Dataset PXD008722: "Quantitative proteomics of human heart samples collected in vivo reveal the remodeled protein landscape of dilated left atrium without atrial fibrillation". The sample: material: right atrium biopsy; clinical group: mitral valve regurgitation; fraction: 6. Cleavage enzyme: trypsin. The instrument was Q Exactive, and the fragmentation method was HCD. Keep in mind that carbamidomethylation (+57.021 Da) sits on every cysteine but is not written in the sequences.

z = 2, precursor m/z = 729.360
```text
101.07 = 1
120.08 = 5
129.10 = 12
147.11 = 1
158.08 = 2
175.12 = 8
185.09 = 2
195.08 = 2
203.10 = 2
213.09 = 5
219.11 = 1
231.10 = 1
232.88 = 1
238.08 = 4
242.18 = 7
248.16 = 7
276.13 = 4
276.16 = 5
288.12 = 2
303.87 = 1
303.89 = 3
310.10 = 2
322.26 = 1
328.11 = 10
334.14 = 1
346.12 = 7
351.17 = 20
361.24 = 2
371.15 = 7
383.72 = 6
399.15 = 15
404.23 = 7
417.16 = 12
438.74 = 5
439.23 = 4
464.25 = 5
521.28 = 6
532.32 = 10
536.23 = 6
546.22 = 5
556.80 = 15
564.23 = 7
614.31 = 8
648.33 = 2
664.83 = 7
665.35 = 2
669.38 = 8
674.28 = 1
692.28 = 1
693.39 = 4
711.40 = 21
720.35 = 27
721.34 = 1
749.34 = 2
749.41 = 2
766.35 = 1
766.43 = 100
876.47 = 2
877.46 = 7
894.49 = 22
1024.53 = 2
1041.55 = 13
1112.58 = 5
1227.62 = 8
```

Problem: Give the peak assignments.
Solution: y6 766.43, p-H2O²⁺ 720.35, y7 894.49, b4-H2O 399.15, y9²⁺ 556.80, y8 1041.55, b4 417.16, y4 532.32, b3-H2O 328.11, y10²⁺ 614.31, y5 669.38, y10 1227.62, y1 175.12, y3 404.23, b3 346.12, b5 564.23, y7-NH3 877.46, y11²⁺ 664.83, y8²⁺ 521.28, y6²⁺ 383.72, a5 536.23, y9 1112.58, b5-H2O 546.22, y2 276.16, imm. F 120.08, y7-H2O²⁺ 438.74, b2-H2O 213.09, y7-NH3²⁺ 439.23, int FQ 276.13, y6-NH3 749.41, y8-NH3 1024.53, y7-H2O 876.47, a2 203.10, int TDA 288.12, int AF 219.11, int DAF 334.14, b6-H2O 674.28, b6 692.28, b2 231.10, imm. Q 101.07

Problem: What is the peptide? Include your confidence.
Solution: ETDAFQPHKQTR, 99%

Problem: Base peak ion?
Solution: m/z 766.43 is y6: the last 6 residues (PHKQTR), charge 1+.

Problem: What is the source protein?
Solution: Nidogen-1 (NID1, P14543), residues 1183 to 1194.

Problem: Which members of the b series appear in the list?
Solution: b2, b3, b4, b5 and b6.